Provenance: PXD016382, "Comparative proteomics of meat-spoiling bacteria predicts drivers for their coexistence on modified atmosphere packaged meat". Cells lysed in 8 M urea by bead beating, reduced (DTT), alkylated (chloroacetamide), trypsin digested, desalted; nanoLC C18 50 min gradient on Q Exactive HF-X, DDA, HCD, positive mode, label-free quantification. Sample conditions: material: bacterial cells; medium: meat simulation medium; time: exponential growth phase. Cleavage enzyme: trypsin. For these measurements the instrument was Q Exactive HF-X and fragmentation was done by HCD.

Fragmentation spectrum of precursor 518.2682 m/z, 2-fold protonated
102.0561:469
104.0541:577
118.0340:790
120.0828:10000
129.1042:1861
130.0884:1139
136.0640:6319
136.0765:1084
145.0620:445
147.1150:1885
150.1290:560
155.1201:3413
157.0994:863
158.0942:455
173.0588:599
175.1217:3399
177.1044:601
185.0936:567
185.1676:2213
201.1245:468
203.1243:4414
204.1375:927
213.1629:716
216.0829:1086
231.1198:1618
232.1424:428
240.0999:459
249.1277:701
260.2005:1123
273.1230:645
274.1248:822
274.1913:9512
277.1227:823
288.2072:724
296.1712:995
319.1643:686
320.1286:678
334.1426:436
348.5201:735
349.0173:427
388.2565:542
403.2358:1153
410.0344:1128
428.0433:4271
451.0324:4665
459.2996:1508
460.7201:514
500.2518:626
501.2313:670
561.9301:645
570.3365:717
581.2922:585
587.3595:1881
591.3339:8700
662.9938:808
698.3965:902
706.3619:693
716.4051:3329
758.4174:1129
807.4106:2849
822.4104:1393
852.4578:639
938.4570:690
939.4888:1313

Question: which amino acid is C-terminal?
Lysine (K)

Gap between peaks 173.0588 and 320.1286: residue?
It works out to 147.0698, which fits phenylalanine (F) (residue mass 147.0684).

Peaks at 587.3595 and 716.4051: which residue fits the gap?
The gap comes to 129.0456. The residue that fits is glutamate (E), residue mass 129.0426.

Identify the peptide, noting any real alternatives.
DGFEQAQLK
Estimated probability: 0.99
Could also be: none

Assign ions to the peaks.
102.0561	imm. E
120.0828	imm. F
129.1042	y1-H2O
130.0884	y1-NH3
145.0620	a2
147.1150	y1
173.0588	b2
260.2005	y2
320.1286	b3
334.1426	int(GFE)
459.2996	y4
570.3365	y5-NH3
587.3595	y5
698.3965	y6-H2O
716.4051	y6
Probable co-eluting peptide: VMTDPYVGR, charge 2, m/z 519.27; its peaks: y1 175.1217, b2 231.1198, y2 232.1424, y5 591.3339, y6 706.3619, y7 807.4106, y8 938.4570